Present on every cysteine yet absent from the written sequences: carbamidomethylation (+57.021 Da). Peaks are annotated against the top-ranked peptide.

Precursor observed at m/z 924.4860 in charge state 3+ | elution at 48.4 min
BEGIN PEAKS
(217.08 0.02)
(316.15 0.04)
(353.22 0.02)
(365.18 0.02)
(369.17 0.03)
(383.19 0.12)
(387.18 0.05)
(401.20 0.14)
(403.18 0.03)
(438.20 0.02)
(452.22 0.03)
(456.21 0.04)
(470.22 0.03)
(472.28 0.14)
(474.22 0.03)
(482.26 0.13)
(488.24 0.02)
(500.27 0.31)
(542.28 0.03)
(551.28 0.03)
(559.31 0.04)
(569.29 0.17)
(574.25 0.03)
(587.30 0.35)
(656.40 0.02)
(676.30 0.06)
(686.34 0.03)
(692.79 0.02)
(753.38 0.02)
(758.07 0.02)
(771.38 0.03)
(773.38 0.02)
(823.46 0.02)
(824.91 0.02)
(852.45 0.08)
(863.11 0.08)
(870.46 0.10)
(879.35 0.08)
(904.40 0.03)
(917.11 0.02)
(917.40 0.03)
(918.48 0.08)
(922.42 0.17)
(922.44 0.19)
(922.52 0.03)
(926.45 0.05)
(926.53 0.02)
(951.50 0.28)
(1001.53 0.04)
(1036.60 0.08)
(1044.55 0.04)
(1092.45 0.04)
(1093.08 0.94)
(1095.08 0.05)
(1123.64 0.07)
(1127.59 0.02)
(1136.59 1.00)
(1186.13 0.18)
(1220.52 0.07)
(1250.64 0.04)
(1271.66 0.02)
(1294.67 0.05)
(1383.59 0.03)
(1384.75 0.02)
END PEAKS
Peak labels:
  656.40 y6
  1036.60 y10
  1123.64 y11 +S
  951.50 y19^2+
  1044.55 y21^2+ +SV
  1093.08 y22^2+ +P
  1136.59 y23^2+ +S
  1186.13 y24^2+ +V
  1250.64 y25^2+ +E
  863.11 y26^3+ +S
  401.20 b4
  500.27 b5 +V
  587.30 b6 +S
  771.38 b8 +PS
  870.46 b9 +V
  824.91 b17^2+
  922.52 y9-17
  1127.59 y23-18^2+
  383.19 b4-18
  482.26 b5-18
  569.29 b6-18
  753.38 b8-18
  852.45 b9-18
  472.28 a5
  559.31 a6
  918.48 prec-18^3+
  217.08 internal SE
  316.15 internal SEV
  403.18 internal SEVS
Suggested sequence: ALSEVSPSVPADASSHLSPSPVPIVEAK (confidence 90%)
Modifications: none
Monoisotopic mass: 2770.4389 Da
Precursor error: -1.0 ppm
Intensity explained: 76%
Backbone bonds with an ion: 11 of 27
Measured neutral mass: 2770.436 Da

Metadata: organism=Arabidopsis thaliana. Experimental condition: extract: IgG bead affinity purification, in-gel tryptic digest. The proteins underwent trypsin digestion. Measured on maXis.